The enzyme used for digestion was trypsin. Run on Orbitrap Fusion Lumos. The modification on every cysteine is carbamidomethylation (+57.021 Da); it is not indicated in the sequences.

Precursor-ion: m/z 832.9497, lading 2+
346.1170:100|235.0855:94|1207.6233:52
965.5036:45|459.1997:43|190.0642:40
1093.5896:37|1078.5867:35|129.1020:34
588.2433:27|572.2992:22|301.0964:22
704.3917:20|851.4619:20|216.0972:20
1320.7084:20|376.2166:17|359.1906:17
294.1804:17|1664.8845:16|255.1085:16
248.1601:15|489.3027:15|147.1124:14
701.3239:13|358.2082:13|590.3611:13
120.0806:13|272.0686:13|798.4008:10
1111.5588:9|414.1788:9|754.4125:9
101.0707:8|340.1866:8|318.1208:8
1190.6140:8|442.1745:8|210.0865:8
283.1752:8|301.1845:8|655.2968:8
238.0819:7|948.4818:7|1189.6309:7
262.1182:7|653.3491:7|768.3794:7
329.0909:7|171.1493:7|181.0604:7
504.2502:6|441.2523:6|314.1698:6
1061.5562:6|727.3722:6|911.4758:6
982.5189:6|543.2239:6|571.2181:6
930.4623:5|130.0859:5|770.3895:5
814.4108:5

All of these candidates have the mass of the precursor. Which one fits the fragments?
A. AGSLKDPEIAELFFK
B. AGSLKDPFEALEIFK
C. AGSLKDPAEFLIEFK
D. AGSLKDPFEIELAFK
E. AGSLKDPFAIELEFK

Chosen: A (AGSLKDPEIAELFFK). How many b and y ions does each candidate match? 11 for A, 5 for B, 5 for C, 5 for D and 5 for E.

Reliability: 99%
Assigned peaks: 101.0707 a2+; 120.0806 imm. F; 129.1020 y1-H2O+; 130.0859 y1-NH3+; 147.1124 y1+; 216.0972 b3+; 294.1804 y2+; 314.1698 int(EIA); 340.1866 int(PEI); 441.2523 y3+; 572.2992 b6+; 653.3491 int(PEIAEL); 754.4125 y6+; 798.4008 b8+; 911.4758 b9+; 982.5189 b10+; 1093.5896 y9+; 1111.5588 b11+; 1190.6140 y10-H2O+; 1207.6233 b12-NH3+; 1664.8845 parent+